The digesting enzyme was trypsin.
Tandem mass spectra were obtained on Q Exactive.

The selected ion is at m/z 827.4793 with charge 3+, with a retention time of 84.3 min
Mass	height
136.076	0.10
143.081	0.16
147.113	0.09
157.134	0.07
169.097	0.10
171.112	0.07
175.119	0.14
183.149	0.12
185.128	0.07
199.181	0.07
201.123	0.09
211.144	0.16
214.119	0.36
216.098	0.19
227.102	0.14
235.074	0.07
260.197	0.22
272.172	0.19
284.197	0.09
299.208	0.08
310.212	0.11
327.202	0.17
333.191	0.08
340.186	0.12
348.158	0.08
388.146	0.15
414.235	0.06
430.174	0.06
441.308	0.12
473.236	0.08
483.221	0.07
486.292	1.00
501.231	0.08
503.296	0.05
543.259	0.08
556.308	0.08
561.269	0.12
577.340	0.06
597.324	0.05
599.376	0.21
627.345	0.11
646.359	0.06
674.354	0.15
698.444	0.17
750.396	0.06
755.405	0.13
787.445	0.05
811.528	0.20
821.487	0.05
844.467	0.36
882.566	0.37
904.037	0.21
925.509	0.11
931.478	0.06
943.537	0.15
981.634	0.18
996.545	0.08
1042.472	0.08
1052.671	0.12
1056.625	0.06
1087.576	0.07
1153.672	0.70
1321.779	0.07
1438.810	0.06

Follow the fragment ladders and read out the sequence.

The precursor ion (m/z 827.4793, charge 3+) has a neutral mass of 2479.416 Da.

y ladder, read from the C-terminal end, beginning with water plus a proton (19.018):
y1 147.113: +128.095 = K
y2 260.197: +113.084 = L/I
y4 486.292: +226.095 = a gap (could be E + P, in either order)
y5 599.376: +113.084 = L/I
y6 698.444: +99.068 = V
y7 811.528: +113.084 = L/I
y8 882.566: +71.038 = A
y9 981.634: +99.068 = V
y10 1052.671: +71.037 = A
Last y -> MH+ (whole peptide): 1427.75 = residues left unassigned

Starting from a proton (1.007), the b series reads from the N-terminus:
b2 143.081: +142.074 = tentatively A + A
b3 214.119: +71.038 = A
b4 327.202: +113.083 = L/I
b5 414.235: +87.033 = S
b6 561.269: +147.034 = M(+15.99)
b7 674.354: +113.085 = L/I

Joining the ladders at b 674.354 and y 1052.671: 754.41 = residues left unassigned

Together the steps give {142.074}ALSM[Oxidation]L{754.41}AVALVL{226.095}LK, with each open stretch written as its mass. L is written for L/I.

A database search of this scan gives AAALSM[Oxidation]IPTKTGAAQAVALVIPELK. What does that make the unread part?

AA weighs 142.074, for the gap of 142.074.
PTKTGAAQ weighs 754.397, for the gap of 754.41.
PE weighs 226.095, for the gap of 226.095.
The peptide's calculated mass is 2479.408 Da.

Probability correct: 0.99
Annotation: 143.081: b2, 147.113: y1, 157.134: int AL-28, 171.112: int AV, 183.149: int IP-28, 185.128: int AL, 201.123: int LS, 211.144: int IP, 214.119: b3, 227.102: int PE, 235.074: int SM[Oxidation], 260.197: y2, 284.197: int VAL, 299.208: a4, 310.212: int VIP, 327.202: b4, 340.186: int IPE, 348.158: int LSM[Oxidation], 414.235: b5, 486.292: y4, 543.259: b6-18, 556.308: int PTKTGA, 561.269: b6, 599.376: y5, 646.359: a7, 674.354: b7, 698.444: y6, 750.396: b16^2+, 811.528: y7, 882.566: y8, 904.037: y18^2+, 981.634: y9, 1052.671: y10